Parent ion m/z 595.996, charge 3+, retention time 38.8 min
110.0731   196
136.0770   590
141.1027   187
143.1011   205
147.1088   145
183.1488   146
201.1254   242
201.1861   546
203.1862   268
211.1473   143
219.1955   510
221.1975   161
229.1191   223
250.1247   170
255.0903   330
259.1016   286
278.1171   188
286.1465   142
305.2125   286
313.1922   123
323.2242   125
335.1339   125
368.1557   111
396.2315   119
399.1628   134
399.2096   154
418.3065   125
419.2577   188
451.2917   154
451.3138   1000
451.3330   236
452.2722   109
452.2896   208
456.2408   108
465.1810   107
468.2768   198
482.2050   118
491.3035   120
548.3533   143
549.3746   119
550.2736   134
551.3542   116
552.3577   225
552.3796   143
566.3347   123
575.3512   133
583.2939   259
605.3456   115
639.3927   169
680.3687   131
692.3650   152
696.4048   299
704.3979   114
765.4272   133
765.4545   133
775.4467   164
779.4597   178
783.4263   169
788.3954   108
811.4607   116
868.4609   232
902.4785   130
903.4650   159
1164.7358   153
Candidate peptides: {"NYGFLPLIGDGSTK[iTRAQ8plex]": 0.99}
Modified residues: an iTRAQ 8-plex tag on K14
Chemical formula: C75[13C]7H128N19[15N]O24
Matched intensity: 29%
Backbone bonds with an ion: 9 of 13
Protein: NAD-dependent epimerase/dehydratase domain-containing protein (Ahy_B02g058827, A0A445AFH3)
Location: 234-247
Protein's organism: Arachis hypogaea
Residues whose order the peaks leave open: N1-Y2, L5-I8
Identified fragments: y1 451.31, imm Y 136.08, y4 696.40, cleaved tag 305.21, y6 868.46, y2 552.36, b2 278.12, y3 639.39, b3 335.13, b4 482.21, y5 811.46, int. YGF 368.16, b7-NH3 788.40, b4-NH3 465.18

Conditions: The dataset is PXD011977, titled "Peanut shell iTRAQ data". Species of origin: Arachis hypogaea. Sample details: run type: fraction series; material: shell; extract: high-pH reversed-phase peptide fraction; itraq channels: mixed treatment conditions. Protease used: trypsin. The measurements were made on TripleTOF 5600.